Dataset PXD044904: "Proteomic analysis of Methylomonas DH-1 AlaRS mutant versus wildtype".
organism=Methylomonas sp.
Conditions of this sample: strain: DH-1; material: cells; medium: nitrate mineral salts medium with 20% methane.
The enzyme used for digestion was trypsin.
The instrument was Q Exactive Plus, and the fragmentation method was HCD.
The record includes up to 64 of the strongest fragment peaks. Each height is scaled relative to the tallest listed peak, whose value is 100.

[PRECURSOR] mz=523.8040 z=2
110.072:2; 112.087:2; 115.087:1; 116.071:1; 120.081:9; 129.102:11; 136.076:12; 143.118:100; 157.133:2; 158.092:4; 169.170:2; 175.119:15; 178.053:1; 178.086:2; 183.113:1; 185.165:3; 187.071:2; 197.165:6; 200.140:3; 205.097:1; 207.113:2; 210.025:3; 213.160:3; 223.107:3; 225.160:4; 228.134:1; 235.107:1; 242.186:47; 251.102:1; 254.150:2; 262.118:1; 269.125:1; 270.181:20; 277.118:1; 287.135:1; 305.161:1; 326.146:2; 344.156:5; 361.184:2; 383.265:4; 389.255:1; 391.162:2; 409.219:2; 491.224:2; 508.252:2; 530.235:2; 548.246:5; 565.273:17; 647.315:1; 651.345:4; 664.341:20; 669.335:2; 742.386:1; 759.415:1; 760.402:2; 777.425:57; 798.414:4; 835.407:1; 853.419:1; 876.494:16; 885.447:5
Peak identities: 175.119 -> y1; 361.184 -> y3; 508.252 -> y4; 565.273 -> y5; 664.341 -> y6; 777.425 -> y7; 876.494 -> y8; 270.181 -> b2; 383.265 -> b3; 158.092 -> y1-NH3; 287.135 -> y2-NH3; 344.156 -> y3-NH3; 491.224 -> y4-NH3; 548.246 -> y5-NH3; 647.315 -> y6-NH3; 759.415 -> y7-H2O; 760.402 -> y7-NH3; 143.118 -> a1; 242.186 -> a2; 185.165 -> int(VL-CO); 187.071 -> int(GE); 205.097 -> int(GF); 213.160 -> int(VL); 262.118 -> int(GFG); 391.162 -> int(GFGE); 112.087 -> Imm-R-NH3; 120.081 -> Imm-F
Proposed peptides:
  [+57.0215]-IVLVGFGER [75%]
  [+57.0215]-LVLVGFGER [15%]
  none of these [10%]
Precursor neutral mass: 1045.593 Da